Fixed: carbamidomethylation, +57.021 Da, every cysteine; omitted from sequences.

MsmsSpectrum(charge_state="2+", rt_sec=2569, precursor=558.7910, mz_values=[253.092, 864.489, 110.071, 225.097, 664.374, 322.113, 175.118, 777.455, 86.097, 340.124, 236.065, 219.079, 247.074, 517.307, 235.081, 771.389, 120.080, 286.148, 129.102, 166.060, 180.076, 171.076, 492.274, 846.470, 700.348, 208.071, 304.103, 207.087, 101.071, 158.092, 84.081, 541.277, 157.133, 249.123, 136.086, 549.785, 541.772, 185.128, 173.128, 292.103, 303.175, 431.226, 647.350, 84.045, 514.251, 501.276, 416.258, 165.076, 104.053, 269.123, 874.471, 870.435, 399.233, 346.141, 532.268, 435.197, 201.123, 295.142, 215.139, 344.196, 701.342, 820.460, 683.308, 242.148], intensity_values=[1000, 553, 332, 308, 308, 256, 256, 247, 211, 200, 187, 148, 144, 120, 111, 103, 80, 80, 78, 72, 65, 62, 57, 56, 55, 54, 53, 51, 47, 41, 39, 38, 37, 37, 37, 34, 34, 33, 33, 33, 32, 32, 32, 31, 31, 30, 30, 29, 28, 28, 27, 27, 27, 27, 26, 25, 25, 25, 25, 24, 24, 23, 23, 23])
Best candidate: DHSIFTLQR - 99%
Molecular formula: C49H77N15O15 | Calculated monoisotopic mass: 1115.5724 Da | Precursor error: -4.4 ppm | Share of listed intensity explained: 74% | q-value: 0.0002 | Protein: Putative Imidazolonepropionase (NITMOv2_1037, A0A0K2G946) | Location: 112-120 | Taxon: Nitrospira moscoviensis | Neutral mass: 1115.567 Da | Order taken from the database: none
Fragment matches:
84.045	imm(Q-NH3)
86.097	imm(L/I)
101.071	imm(Q)
110.071	imm(H)
120.080	imm(F)
158.092	y1-NH3
173.128	internal-SI-CO
175.118	y1
201.123	internal-SI
215.139	internal-TL
225.097	a2
235.081	b2-H2O
242.148	internal-LQ
249.123	internal-FT
253.092	b2
286.148	y2-NH3
303.175	y2
322.113	b3-H2O
340.124	b3
399.233	y3-NH3
416.258	y3
435.197	b4-H2O
492.274	y8-H2O^2
501.276	y8^2
517.307	y4
549.785	prec-H2O^2
647.350	y5-NH3
664.374	y5
683.308	b6-H2O
777.455	y6
846.470	y7-H2O
864.489	y7
Likely also present: DMVASVMAHR [z=2] - b2 247.074, b3 346.141, y4 514.251, y6 700.348, y7 771.389

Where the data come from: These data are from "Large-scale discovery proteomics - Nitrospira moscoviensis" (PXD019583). This one is from Nitrospira moscoviensis. Experimental condition: run type: fraction series; strain: M-1; genome: NZ_CP011801.1; material: cells; medium: NOB mineral salts medium with nitrite; setting: membrane bioreactor, steady state; extract: soluble protein fraction, high pH reversed-phase fractionated; fraction: high pH fraction 5. Digestion enzyme: trypsin. Data were collected on Q Exactive.